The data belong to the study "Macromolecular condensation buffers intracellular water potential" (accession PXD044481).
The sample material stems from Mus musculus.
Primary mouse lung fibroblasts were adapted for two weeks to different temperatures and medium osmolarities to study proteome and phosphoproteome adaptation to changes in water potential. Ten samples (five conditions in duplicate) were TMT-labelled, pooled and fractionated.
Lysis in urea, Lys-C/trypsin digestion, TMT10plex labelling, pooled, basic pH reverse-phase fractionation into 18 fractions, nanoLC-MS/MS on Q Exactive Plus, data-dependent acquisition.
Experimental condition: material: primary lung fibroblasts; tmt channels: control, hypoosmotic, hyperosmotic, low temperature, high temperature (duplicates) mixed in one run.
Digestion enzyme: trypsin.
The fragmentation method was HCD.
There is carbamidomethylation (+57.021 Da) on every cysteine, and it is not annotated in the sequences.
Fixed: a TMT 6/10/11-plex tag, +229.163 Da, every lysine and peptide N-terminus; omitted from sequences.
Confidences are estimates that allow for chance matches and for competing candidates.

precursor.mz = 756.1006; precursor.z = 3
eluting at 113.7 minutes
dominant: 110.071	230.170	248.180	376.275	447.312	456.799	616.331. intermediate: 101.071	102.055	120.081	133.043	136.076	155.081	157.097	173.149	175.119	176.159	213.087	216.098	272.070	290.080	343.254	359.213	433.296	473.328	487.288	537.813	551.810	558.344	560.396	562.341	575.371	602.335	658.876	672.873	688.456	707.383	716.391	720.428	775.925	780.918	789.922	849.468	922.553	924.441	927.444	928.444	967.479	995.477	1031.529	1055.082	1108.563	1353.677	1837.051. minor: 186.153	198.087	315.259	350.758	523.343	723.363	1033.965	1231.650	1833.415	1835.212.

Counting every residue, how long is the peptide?
A total of 13 residues.

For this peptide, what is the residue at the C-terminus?
Lysine (K)

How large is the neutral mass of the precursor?
Evaluating 3 × (m/z − 1.00728) gives 2265.280 Da.

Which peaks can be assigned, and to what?
376.28 -> y1 +K, 447.31 -> y2 +A, 575.37 -> y3 +Q, 688.46 -> y4 +L, 922.55 -> y6 +SF, 359.21 -> b1 +E, 487.29 -> b4 2+ +KQE, 551.81 -> b5 2+ +E, 1231.65 -> b6 +E, 616.33 -> b6 2+, 672.87 -> b7 2+ +L, 716.39 -> b8 2+ +S, 789.92 -> b9 2+ +F, 558.34 -> y3-NH3, 707.38 -> b8-H2O 2+, 780.92 -> b9-H2O 2+, 101.07 -> imm. Q, 102.06 -> imm. E, 120.08 -> imm. F, 230.17 -> intact tag

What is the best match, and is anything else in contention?
- EKQEEELSFLQAK [99%]